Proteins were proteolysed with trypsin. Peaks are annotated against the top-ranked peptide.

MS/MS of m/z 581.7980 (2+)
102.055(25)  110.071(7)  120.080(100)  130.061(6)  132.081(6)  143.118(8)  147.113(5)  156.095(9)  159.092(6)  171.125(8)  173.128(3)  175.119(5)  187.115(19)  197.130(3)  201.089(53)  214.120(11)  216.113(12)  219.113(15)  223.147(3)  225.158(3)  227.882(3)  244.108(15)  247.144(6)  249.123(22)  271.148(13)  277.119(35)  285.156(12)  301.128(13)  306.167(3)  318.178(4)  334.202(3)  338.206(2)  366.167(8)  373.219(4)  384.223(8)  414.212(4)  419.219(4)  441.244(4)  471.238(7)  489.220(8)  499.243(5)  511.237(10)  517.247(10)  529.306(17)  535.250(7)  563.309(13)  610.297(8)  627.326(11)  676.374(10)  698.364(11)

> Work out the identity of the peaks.
| m/z | ion |
|---|---|
| 366.167 | y3 +FEA |
| 244.108 | b2 +GW |
| 301.128 | b3 +G |
| 414.212 | b4 +I |
| 627.326 | b6 +NV |
| 698.364 | b7 +A |
| 201.089 | y2-H2O |
| 511.237 | b5-NH3 |
| 610.297 | b6-NH3 |
| 216.113 | a2 |
| 214.120 | internal-NV |
| 247.144 | internal-VF |
| 249.123 | internal-FE-CO |
| 277.119 | internal-FE |
| 285.156 | internal-GIN |
| 384.223 | internal-GINV |
| 471.238 | internal-WGIN |
| 102.055 | Imm-E |
| 120.080 | Imm-F |
| 159.092 | Imm-W |

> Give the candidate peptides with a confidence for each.
GWGINVAVFEA
ID confidence: 99%
Other contenders: n/a

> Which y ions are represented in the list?
y3.

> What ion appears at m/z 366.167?
The peak at m/z 366.167 is the ion y3, which here means the last 3 residues (FEA), charge 1+.